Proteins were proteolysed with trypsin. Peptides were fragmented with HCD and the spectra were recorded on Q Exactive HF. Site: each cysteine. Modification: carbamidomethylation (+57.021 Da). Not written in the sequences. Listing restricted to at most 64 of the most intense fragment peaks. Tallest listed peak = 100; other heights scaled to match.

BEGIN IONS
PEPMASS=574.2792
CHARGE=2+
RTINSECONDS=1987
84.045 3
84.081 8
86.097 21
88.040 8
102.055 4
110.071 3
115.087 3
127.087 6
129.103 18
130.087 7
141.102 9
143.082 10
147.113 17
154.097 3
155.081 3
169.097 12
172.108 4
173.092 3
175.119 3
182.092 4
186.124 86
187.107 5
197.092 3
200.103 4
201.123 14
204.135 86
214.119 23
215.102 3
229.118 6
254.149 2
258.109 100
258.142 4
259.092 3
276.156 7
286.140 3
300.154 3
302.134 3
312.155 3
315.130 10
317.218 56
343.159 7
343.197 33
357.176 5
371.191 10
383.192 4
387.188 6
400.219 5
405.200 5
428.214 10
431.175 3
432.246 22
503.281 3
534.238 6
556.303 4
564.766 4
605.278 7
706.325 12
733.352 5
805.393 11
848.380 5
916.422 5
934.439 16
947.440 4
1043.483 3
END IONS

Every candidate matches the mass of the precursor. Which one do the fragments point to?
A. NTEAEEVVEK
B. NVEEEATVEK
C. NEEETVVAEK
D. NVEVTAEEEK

NVEVTAEEEK, choice D. Count of matched b and y ions: 2 for A, 6 for B, 2 for C and 10 for D.

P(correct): 0.99
Peak identities:
| m/z | ion |
|---|---|
| 147.11 | y1 +K |
| 276.16 | y2 +E |
| 405.20 | y3 +E |
| 534.24 | y4 +E |
| 605.28 | y5 +A |
| 706.33 | y6 +T |
| 805.39 | y7 +V |
| 934.44 | y8 +E |
| 214.12 | b2 +NV |
| 343.16 | b3 +E |
| 129.10 | y1-H2O |
| 130.09 | y1-NH3 |
| 258.14 | y2-H2O |
| 387.19 | y3-H2O |
| 916.42 | y8-H2O |
| 197.09 | b2-NH3 |
| 186.12 | a2 |
| 302.13 | internal-TAE |
| 431.18 | internal-TAEE |
| 84.05 | E-H2O immonium |
| 84.08 | K-NH3 immonium |
| 102.06 | E immonium |